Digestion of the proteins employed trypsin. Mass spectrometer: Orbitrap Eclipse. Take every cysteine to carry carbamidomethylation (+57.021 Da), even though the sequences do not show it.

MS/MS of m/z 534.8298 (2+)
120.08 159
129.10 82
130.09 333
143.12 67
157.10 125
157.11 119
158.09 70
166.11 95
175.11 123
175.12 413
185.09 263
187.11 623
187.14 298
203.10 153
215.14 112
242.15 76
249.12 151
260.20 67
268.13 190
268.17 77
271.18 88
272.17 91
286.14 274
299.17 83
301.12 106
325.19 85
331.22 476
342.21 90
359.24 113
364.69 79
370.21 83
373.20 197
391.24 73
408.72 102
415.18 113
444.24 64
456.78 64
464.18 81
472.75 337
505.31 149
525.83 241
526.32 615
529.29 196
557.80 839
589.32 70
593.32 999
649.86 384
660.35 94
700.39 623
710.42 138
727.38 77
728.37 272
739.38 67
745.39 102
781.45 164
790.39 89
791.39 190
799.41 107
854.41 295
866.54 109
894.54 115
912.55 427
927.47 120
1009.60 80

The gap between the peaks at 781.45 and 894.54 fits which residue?
Observed 113.09, residue mass 113.08, matched to leucine or isoleucine (L/I).

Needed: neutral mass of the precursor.
Computed: 1067.645 Da. Method: (m/z − 1.00728) × 2.

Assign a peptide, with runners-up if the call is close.
  RPLITEAIR, 98%

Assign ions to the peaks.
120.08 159 ?
129.10 82 ?
130.09 333 ?
143.12 67 ?
157.10 125 ?
157.11 119 y(1)-H2O
158.09 70 y(1)-NH3
166.11 95 ?
175.11 123 ?
175.12 413 y(1)
185.09 263 ?
187.11 623 ?
187.14 298 ?
203.10 153 ?
215.14 112 ?
242.15 76 ?
249.12 151 ?
260.20 67 ?
268.13 190 ?
268.17 77 ?
271.18 88 y(2)-NH3
272.17 91 ?
286.14 274 ?
299.17 83 ?
301.12 106 ?
325.19 85 ?
331.22 476 ?
342.21 90 y(3)-NH3
359.24 113 y(3)
364.69 79 ?
370.21 83 ?
373.20 197 ?
391.24 73 b(7)++
408.72 102 ?
415.18 113 ?
444.24 64 ?
456.78 64 y(8)++
464.18 81 ?
472.75 337 ?
505.31 149 ?
525.83 241 parent-H2O++
526.32 615 parent-NH3++
529.29 196 ?
557.80 839 ?
589.32 70 y(5)
593.32 999 ?
649.86 384 ?
660.35 94 ?
700.39 623 ?
710.42 138 b(6)
727.38 77 ?
728.37 272 ?
739.38 67 ?
745.39 102 ?
781.45 164 b(7)
790.39 89 ?
791.39 190 ?
799.41 107 ?
854.41 295 ?
866.54 109 a(8)
894.54 115 b(8)
912.55 427 y(8)
927.47 120 ?
1009.60 80 ?

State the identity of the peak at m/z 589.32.
The peak at m/z 589.32 belongs to y(5), i.e. the last 5 residues (TEAIR), charge 1+.

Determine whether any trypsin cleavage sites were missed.
Count: 0.

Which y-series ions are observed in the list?
y1, y3, y5 and y8.

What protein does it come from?
L-aspartate oxidase (nadB, P9WJJ9), residues 246 to 254.